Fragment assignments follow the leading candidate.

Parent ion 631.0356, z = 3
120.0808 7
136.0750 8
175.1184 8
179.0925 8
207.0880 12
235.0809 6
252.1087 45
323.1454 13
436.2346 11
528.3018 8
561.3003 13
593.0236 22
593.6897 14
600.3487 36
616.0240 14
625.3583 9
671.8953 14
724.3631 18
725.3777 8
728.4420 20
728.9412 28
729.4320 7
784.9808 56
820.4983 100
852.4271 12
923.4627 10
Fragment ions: 175.12 y1; 671.90 y11^2+; 728.44 y12^2+; 784.98 y13^2+; 820.50 y14^2+; 252.11 b2; 323.15 b3; 436.23 b4; 625.36 parent-17^3+; 120.08 imm F; 728.94 y12^2+ isotope
Possible identities:
1. GH[Carbamidomethyl]ALLILRPEELGFLR (outside chance)
Neutral mass: 1890.085 Da

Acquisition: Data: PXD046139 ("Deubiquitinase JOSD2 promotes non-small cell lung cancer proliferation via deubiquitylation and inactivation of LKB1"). Taxonomy: Homo sapiens. Sample details: material: cell lysate affinity pull-down. Proteolytic enzyme: trypsin. MS/MS on Q Exactive Plus, fragmentation by HCD.